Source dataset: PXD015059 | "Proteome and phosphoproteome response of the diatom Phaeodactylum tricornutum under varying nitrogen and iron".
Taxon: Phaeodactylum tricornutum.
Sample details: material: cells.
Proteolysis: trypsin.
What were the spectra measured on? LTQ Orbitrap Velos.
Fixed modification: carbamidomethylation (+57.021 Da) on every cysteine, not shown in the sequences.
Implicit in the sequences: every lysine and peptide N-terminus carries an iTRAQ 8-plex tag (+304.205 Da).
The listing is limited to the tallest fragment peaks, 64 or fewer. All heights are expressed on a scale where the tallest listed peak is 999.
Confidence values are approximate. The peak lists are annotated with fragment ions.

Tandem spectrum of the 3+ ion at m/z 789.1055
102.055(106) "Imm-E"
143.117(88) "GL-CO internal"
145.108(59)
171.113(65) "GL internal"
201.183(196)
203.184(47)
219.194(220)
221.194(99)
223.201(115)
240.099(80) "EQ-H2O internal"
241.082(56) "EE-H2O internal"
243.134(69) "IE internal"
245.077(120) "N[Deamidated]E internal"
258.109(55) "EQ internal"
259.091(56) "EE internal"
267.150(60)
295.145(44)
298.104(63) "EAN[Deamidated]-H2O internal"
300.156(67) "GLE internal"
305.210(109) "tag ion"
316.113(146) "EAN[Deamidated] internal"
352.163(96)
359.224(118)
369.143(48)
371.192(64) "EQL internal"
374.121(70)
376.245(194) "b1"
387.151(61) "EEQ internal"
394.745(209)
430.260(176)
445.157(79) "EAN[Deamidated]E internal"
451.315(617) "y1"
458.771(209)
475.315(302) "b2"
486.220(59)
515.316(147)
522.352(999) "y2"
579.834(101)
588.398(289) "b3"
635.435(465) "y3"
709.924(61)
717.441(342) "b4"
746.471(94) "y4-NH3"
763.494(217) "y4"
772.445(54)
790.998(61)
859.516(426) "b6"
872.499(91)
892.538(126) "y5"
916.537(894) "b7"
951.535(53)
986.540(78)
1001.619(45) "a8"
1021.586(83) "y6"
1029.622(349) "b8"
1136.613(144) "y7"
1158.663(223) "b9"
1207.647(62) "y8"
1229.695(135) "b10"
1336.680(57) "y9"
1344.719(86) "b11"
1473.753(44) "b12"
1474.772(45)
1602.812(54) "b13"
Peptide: AVIEAAGLEAN[Deamidated]EEQLAK (99%)
Precursor mass error: -2.2 ppm; Explained intensity: 75%; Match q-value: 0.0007; Protein match: Uncharacterized protein (PTTT1_LOCUS20092, A0A8J9TBP3); Position in protein: 24-40; Neutral mass: 2364.295 Da